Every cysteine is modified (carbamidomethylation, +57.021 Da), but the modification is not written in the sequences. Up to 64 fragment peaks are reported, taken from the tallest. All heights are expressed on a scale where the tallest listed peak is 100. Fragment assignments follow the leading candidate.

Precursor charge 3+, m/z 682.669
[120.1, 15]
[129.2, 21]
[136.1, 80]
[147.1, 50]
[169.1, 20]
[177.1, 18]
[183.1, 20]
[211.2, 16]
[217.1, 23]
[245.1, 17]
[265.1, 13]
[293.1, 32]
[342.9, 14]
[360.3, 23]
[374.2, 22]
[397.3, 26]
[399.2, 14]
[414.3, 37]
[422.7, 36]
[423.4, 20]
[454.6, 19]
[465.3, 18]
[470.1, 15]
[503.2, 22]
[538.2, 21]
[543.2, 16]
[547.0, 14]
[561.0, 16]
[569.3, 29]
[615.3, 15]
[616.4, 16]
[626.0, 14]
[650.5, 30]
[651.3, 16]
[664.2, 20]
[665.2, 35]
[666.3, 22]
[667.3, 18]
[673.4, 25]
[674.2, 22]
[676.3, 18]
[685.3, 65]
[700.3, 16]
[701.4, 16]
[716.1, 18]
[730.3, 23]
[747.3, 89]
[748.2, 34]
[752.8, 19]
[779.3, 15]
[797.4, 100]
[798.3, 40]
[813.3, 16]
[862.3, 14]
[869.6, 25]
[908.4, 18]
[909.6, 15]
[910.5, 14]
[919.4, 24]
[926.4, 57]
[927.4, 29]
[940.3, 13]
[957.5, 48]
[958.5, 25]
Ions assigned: 120.1 = imm(F), 136.1 = imm(Y), 147.1 = y1, 177.1 = a2, 374.2 = b7++, 397.3 = y3, 399.2 = y7++, 422.7 = b8++, 543.2 = b5-H2O, 561.0 = b10++, 569.3 = y5, 616.4 = b11-H2O++, 650.5 = y11++, 676.3 = b6, 730.3 = b7-NH3 or b13-H2O++, 747.3 = b7, 748.2 = b7 M+1, 797.4 = y7, 798.3 = y7 M+1, 908.4 = y8-H2O, 926.4 = y8, 927.4 = y8 M+1, 957.5 = b9, 958.5 = b9 M+1
First choice: GFNKNDAPLYEIN[Deamidated]GDHLK (confidence 0.95)
Protein match: Glypican-4 (Gpc4, P51655); Protein positions: 41-58; Residues the ladder does not order: G1-D6, I12-N13, G14-D15, H16-L17

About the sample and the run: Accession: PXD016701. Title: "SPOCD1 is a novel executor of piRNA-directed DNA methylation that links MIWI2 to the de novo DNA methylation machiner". organism=Mus musculus. Sample details: material: foetal testis; time: embryonic day 16.5; genotype: Spocd1 HA-tagged (Spocd1HA/+); treatment: benzonase; extract: anti-HA immunoprecipitation. Proteins were subjected to digestion with trypsin. Spectra from Orbitrap Fusion Lumos, fragmentation method HCD. Expect fragment mass errors of up to 0.5 m/z.